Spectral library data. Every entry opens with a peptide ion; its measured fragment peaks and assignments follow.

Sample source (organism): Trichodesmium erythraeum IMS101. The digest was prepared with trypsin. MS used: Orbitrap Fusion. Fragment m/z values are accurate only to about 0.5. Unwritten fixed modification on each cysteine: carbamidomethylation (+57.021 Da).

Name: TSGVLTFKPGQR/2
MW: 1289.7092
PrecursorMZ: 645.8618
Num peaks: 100
129.1 39
185.0 17
186.1 19
213.0 20
215.1 14
226.0 14
228.0 23 b3-H2O
229.0 16
230.1 25
235.0 24
240.1 16
244.0 20
246.1 23 b3
255.0 15
283.0 18
284.1 14
301.0 27
311.0 18
317.0 29 a4
327.1 20 b4-H2O
329.3 13
332.2 14
346.3 13
405.1 25
417.2 20 y7++
422.1 14
424.8 14
428.1 25
429.1 16
430.1 17
439.0 17
440.1 36 b5-H2O
442.3 16
447.8 26
451.1 13
456.3 18
457.2 77 y4
457.9 30
458.2 30
459.1 17
459.6 21
477.6 13
481.1 32
490.1 14
497.6 20
504.3 19
505.5 19
510.4 19
513.1 15
525.1 14
525.9 26
527.3 16
528.7 20
534.1 16
535.4 15
540.2 22
541.9 24
543.0 17
544.1 20
545.2 22
546.1 26
552.1 20
555.7 14
556.0 18
558.0 18
560.2 17
560.9 14
571.1 25
578.9 24
581.1 17
585.0 13
585.3 35 y5
595.2 14 y11++
596.2 34
614.2 14
626.3 17
633.1 31
643.5 26
656.4 19
665.0 21
673.1 17
680.3 16
683.6 20
686.2 20
704.6 13
727.3 17
732.3 38 y6
738.2 13
743.3 15
744.4 13
751.7 16
791.4 18
799.3 14
806.4 13
833.3 90 y7
834.3 48
929.4 17 y8-NH3
946.4 100 y8
947.4 21 y8 13C
1187.4 16
Probability correct: 99%

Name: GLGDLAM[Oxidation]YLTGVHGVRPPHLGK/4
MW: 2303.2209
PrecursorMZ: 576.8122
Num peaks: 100
127.5 8
136.0 16 imm Y
137.9 18
143.1 100 a2
144.0 12
155.0 10
171.0 26 b2
201.1 11
202.0 14
204.1 20 y2
219.0 21
228.1 12 b3
283.0 11
286.1 43
311.1 12
317.1 17 y3
343.1 20 b4
355.1 10
357.1 11
418.3 9
428.2 10
447.7 9
452.6 12
476.1 13
504.2 8
520.2 8
537.8 9
538.2 9
538.7 9
547.9 11
549.2 32 y10++
549.7 32
551.1 12 y5
563.1 9
571.9 13
587.5 9
593.3 9
593.8 10
595.9 13
596.2 13
599.3 10
605.3 11
610.2 14
614.3 10
617.3 16
627.2 38 y12++
627.8 29
648.2 27 y6
649.3 11 y6 13C
667.2 11
668.8 19
669.2 14
674.2 9 b7
677.8 75
678.3 90 y13++
678.8 22
690.5 9
707.3 8
714.8 10
725.3 9
725.9 14
726.3 11
734.3 65 y14++
734.8 57
735.3 37
745.3 8
751.8 11
752.3 13
793.8 9
804.4 13 y7
805.5 14
806.8 12
807.5 17
807.9 19
815.9 65
816.4 79 y15++
816.9 38
820.4 10
857.3 20
857.8 32
858.4 17
880.9 9
881.4 9
889.3 26 y16++
889.9 19
890.3 14
890.8 9
892.8 16
893.4 24
893.9 20
894.4 9
903.4 10 y8
925.4 16
925.9 9 b18++
960.4 33 y9
961.4 25 y9 13C
962.4 13
1097.6 43 y10
1098.5 23 y10 13C
1099.5 8
Probability correct: 99%

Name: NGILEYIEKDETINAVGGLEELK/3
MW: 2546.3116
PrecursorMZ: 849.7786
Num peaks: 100
128.9 8
130.2 7
143.0 11
147.1 7 y1
172.0 43 b2
199.1 11
226.1 10
227.2 9
228.1 16
240.1 13
243.1 19 y2-NH3
256.1 10
257.1 12 a3
260.2 18 y2
267.1 9 b3-H2O
268.0 17 b3-NH3
284.0 10
285.1 100 b3
286.1 19
299.1 7
326.1 7
329.2 8
347.1 7
353.2 10
355.1 7
357.1 8
369.1 10
370.1 8
371.2 18 y3-H2O
372.1 9
373.1 12 y7++
389.1 16 y3
397.1 13
398.2 12
399.1 12
406.2 19
414.1 7
431.2 15
438.1 8
456.2 9
468.2 8
486.1 13
499.1 8
510.2 6 b5-NH3
518.2 23 y4
519.2 7 y4 13C
527.2 8 b5
544.3 9
560.2 8
571.3 7
585.1 12
587.2 8
599.2 12
601.3 20
602.3 10
630.2 7
631.2 11 y5
644.2 7
645.2 8
688.3 20 y6
690.3 13 b6
698.2 11
710.3 8
716.2 7
727.3 7 y7-H2O
742.1 10
745.3 92 y7
746.3 51 y7 13C
747.3 12
761.0 6
769.4 7
778.3 10
786.5 7
787.3 14
788.1 7
788.4 8
801.7 9
803.2 7 b7
812.4 7
826.4 6 y8-H2O
834.3 8
844.4 59 y8
845.4 26 y8 13C
866.3 7
873.3 7 y16++
891.3 10
898.4 11 y9-NH3
915.4 22 y9
916.4 28
917.4 9
1029.4 45 y10
1030.4 27 y10 13C
1031.5 23
1040.4 7
1103.4 7
1241.5 8
1242.5 8
1243.5 10 y12
1244.4 7 y12 13C
1304.5 7 b11
Probability correct: 99%